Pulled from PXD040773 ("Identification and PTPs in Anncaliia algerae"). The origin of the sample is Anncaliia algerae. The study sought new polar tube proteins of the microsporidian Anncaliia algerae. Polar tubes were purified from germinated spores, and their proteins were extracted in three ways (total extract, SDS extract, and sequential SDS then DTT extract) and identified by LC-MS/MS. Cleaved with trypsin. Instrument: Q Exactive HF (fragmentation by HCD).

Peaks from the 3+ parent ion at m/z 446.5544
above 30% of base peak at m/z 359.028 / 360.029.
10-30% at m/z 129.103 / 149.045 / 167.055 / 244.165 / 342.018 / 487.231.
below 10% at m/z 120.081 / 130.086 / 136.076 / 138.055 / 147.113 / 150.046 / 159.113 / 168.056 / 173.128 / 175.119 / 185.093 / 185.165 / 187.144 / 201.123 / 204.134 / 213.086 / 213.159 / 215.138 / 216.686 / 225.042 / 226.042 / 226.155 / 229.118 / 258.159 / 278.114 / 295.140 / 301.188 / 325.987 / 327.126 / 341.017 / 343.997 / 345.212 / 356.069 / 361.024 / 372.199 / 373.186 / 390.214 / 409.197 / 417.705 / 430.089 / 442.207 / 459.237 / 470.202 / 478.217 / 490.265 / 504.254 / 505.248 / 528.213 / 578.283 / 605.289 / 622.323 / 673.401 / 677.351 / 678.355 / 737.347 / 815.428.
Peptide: KFNNPDNYTPK
Match confidence: 0.99
Other possibilities: none
Molecular formula: C60H88N16O19
Mass error: +0.2 ppm
Matched intensity: 29%
Cleavages seen: 8 of 10
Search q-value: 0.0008
Source protein: Uncharacterized protein (H312_00432, A0A059F4P1)
Residues: 49-59
Organism: Anncaliia algerae
Observed mass: 1336.641 Da
Labelled peaks: 147.113 -> y1+; 244.165 -> y2+; 345.212 -> y3+; 622.323 -> y5+; 737.347 -> y6+; 417.705 -> y7++; 605.289 -> y10++; 390.214 -> b3+; 504.254 -> b4+; 129.103 -> y1-H2O+; 130.086 -> y1-NH3+; 226.155 -> y2-H2O+; 490.265 -> y4-H2O+; 409.197 -> y7-NH3++; 258.159 -> b2-H2O+; 372.199 -> b3-H2O+; 373.186 -> b3-NH3+; 487.231 -> b4-NH3+; 120.081 -> imm(F); 136.076 -> imm(Y)